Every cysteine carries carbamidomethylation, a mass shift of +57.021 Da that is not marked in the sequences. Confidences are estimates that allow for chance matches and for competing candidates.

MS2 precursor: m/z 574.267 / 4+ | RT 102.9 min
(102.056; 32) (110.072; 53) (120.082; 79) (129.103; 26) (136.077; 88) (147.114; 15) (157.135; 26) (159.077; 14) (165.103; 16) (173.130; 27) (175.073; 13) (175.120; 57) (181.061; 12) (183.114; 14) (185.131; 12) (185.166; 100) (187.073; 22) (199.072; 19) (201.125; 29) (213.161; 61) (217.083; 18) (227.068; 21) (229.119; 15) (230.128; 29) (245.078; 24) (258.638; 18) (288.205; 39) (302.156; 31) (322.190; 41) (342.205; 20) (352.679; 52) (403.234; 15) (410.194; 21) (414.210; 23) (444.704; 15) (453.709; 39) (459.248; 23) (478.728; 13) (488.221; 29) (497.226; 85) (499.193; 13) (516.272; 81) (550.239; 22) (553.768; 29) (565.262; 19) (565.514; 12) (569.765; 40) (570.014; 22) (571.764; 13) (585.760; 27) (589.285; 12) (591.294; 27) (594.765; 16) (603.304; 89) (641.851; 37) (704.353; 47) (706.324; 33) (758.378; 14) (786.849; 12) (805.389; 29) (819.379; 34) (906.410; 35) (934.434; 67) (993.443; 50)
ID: EDYHKSLEDALSSDTSGHFR
Probability: 99%
Explained intensity: 69%
Protein match: Annexin A6 (ANXA6, P08133)
Protein's organism: Homo sapiens
Explained peaks:
y5	603.304
Y immonium	136.077
y9++	497.226
y4	516.272
F immonium	120.082
y1	175.120
H immonium	110.072
y6++	352.679
y9	993.443
y6	704.353
y2	322.190
precursor-H2O++++	569.765
y8++	453.709
y8	906.410
y7	819.379
a1	102.056
y5++	302.156
int(SL)	201.125
y10++	553.768
y3++	230.128
y9-H2O++	488.221
b10-H2O++	585.760
int(SL-CO)	173.130
int(AL-CO)	157.135
b2	245.078
y3	459.248
precursor-NH3++++	570.014
b9-H2O++	550.239
int(DA)	187.073
b2-H2O	227.068
y7++	410.194
a2	217.083
y4++	258.638
b10++	594.765
y8-H2O++	444.704
int(DA-CO)	159.077
int(SL-H2O)	183.114
int(SS)	175.073
y11++	589.285
int(AL)	185.131
b14-H2O++	786.849
Probable co-eluting peptide: IVEVDGMDLR (2+), giving b2 213.161, y2 288.205, b3 342.205, y3 403.234, y5 591.294, y6 706.324, y7 805.389, y8 934.434

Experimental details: Sampled organism(s): Homo sapiens. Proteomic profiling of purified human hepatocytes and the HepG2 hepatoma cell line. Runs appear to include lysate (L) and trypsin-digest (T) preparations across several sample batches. Proteins were subjected to digestion with trypsin. The peptide ions were fragmented by HCD.